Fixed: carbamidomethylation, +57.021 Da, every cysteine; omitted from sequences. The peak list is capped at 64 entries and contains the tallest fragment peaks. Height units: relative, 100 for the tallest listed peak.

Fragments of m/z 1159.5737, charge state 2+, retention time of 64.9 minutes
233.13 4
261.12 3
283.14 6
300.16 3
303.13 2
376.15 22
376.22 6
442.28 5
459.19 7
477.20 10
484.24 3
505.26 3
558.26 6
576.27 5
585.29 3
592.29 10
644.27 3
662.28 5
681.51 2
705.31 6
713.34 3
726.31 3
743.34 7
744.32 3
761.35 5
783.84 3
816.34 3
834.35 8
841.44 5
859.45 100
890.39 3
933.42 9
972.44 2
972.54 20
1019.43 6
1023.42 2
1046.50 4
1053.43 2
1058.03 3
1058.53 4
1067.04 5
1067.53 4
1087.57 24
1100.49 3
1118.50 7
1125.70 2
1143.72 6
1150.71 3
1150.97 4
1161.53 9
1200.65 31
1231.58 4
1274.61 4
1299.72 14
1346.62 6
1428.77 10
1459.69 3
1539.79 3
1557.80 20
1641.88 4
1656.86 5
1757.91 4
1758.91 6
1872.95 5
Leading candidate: NAPYDTVEEVLDIPGLSETQK
Assignment confidence: firm
Calculated monoisotopic mass: 2317.1325 Da; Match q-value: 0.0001; Protein: Photosystem II extrinsic protein U (psbU, Q55332); Residues: 80-100; Neutral mass: 2317.133 Da; Residues the ladder does not order: N1-A2, P14-L16, T19-K21
Fragment assignments: 233.13 -> internal PY-28; 261.12 -> internal PY; 283.14 -> b3; 376.15 -> internal PYD; 376.22 -> y3; 477.20 -> internal PYDT; 484.24 -> internal PGLSE; 505.26 -> y4; 576.27 -> internal PYDTV; 585.29 -> internal PGLSET; 592.29 -> y5; 644.27 -> b6-18; 662.28 -> b6; 705.31 -> internal PYDTVE; 743.34 -> b7-18; 744.32 -> b7-17; 761.35 -> b7; 841.44 -> y8-18; 859.45 -> y8; 890.39 -> b8; 972.54 -> y9; 1019.43 -> b9; 1058.03 -> y19-18(2+); 1058.53 -> y19-17(2+); 1067.04 -> y19(2+); 1087.57 -> y10; 1100.49 -> b10-18; 1118.50 -> b10; 1200.65 -> y11; 1231.58 -> b11; 1299.72 -> y12; 1346.62 -> b12; 1428.77 -> y13; 1459.69 -> b13; 1539.79 -> y14-18; 1557.80 -> y14; 1656.86 -> y15; 1757.91 -> y16; 1758.91 -> y16 M+1; 1872.95 -> y17

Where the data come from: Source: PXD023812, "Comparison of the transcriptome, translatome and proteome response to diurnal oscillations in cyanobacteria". The sample material stems from Synechocystis sp. PCC 6803 substr. GT-I. Recorded for this sample: strain: PCC 6803 substrain GT-I; material: cells; medium: BG-11; setting: turbidostat photobioreactor, artificial day-night light regime, 7% CO2. The digesting enzyme was trypsin. Fragmentation: HCD; instrument: Q Exactive HF.